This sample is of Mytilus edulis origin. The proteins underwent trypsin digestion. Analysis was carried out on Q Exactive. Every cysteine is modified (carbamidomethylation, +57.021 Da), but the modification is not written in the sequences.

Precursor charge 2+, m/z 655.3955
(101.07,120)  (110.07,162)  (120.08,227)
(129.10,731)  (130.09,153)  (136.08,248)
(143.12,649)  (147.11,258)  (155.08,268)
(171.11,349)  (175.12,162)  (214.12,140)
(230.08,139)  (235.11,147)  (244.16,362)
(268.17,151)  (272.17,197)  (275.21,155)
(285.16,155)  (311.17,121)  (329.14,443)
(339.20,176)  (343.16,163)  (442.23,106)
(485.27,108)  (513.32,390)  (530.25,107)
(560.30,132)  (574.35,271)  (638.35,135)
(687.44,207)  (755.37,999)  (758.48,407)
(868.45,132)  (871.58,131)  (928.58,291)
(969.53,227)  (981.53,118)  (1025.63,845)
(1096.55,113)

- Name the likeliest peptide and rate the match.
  {"GLNPGLAIGEIKK": "99%"}

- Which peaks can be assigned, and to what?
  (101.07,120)[none]  (110.07,162)[none]  (120.08,227)[none]
(129.10,731)[y1-H2O]  (130.09,153)[y1-NH3]  (136.08,248)[none]
(143.12,649)[a2]  (147.11,258)[y1]  (155.08,268)[int(PG)]
(171.11,349)[b2]  (175.12,162)[none]  (214.12,140)[none]
(230.08,139)[none]  (235.11,147)[none]  (244.16,362)[none]
(268.17,151)[int(PGL)]  (272.17,197)[none]  (275.21,155)[y2]
(285.16,155)[b3]  (311.17,121)[none]  (329.14,443)[none]
(339.20,176)[int(PGLA)]  (343.16,163)[none]  (442.23,106)[none]
(485.27,108)[none]  (513.32,390)[y10^2+]  (530.25,107)[none]
(560.30,132)[none]  (574.35,271)[y5]  (638.35,135)[none]
(687.44,207)[y6]  (755.37,999)[none]  (758.48,407)[y7]
(868.45,132)[none]  (871.58,131)[none]  (928.58,291)[y9]
(969.53,227)[none]  (981.53,118)[none]  (1025.63,845)[y10]
(1096.55,113)[none]

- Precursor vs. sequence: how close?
  From the calculated m/z, 655.3955, an error of -0.1 ppm follows.

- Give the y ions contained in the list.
  y1, y2, y5, y6, y7, y9 and y10.

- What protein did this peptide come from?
  Succinate dehydrogenase [ubiquinone] iron-sulfur subunit, mitochondrial (MEDL_6091, A0A8S3QA39), residues 256 to 268.